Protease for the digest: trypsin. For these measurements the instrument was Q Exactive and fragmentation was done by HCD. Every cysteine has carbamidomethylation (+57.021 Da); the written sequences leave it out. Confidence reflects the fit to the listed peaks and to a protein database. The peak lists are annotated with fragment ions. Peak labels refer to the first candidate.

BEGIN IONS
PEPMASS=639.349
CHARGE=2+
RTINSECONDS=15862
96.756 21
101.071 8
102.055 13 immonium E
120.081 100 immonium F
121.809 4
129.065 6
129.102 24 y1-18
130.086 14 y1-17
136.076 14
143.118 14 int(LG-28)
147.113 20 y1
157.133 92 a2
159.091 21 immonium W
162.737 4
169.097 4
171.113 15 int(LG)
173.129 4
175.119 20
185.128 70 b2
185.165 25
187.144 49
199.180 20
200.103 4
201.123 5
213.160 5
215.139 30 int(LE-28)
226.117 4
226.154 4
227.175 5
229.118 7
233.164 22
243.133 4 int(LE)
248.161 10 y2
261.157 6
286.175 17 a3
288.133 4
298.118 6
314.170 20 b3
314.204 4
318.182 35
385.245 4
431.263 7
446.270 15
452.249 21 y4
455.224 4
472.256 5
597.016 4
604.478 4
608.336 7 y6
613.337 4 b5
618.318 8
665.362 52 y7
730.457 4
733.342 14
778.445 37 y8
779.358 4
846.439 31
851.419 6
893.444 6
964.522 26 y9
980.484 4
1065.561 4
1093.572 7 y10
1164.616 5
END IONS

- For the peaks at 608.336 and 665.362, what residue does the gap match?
  The spacing comes out at 57.026. That corresponds to glycine (G), residue mass 57.021.

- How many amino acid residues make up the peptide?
  Length: 12 residues.

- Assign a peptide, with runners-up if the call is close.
  ALEWLGGVGFTK [0.99]

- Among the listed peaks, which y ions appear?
  y1, y2, y4, y6, y7, y8, y9 and y10.